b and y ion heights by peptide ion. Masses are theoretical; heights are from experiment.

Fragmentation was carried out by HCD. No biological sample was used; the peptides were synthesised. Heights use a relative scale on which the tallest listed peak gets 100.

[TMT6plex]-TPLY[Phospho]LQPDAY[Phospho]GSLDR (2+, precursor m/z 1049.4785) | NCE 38
175.119	58	y1
290.146	9	y2
331.218	100	b1
403.230	6	y3
490.262	7	y4
541.355	19	b3
547.283	12	y5
784.384	13	b4
790.313	3	y6
861.350	45	y7
897.468	10	b5
976.377	5	y8
1025.527	17	b6
1073.430	34	y9
1237.607	5	b8
1314.573	5	y11
1767.739	4	y14

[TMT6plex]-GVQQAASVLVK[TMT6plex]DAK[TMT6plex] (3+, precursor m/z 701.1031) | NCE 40
287.192	37	b1
376.276	41	y1
386.260	51	b2
447.313	100	y2
460.302	12	y4++
509.837	14	y5++
514.319	50	b3
562.340	42	y3
566.379	17	y6++
615.913	6	y7++
642.377	48	b4
659.429	14	y8++
694.948	9	y9++
713.414	47	b5
730.466	17	y10++
770.485	11	b11++
784.451	34	b6
794.495	9	y11++
827.998	42	b12++
858.525	12	y12++
871.484	44	b7
908.059	2	y13++
919.598	31	y4
970.552	28	b8
1018.666	23	y5
1083.636	28	b9
1131.750	20	y6
1182.704	15	b10
1230.819	10	y7
1317.851	13	y8
1388.888	9	y9
1459.925	7	y10
1587.983	3	y11

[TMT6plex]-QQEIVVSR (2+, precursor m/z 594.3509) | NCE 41
175.119	100	y1
262.151	12	y2
358.229	51	b1
361.219	9	y3
460.288	11	y4
486.287	21	b2
573.372	23	y5
615.330	87	b3
702.414	9	y6
728.414	72	b4
827.482	49	b5
830.473	30	y7
926.551	11	b6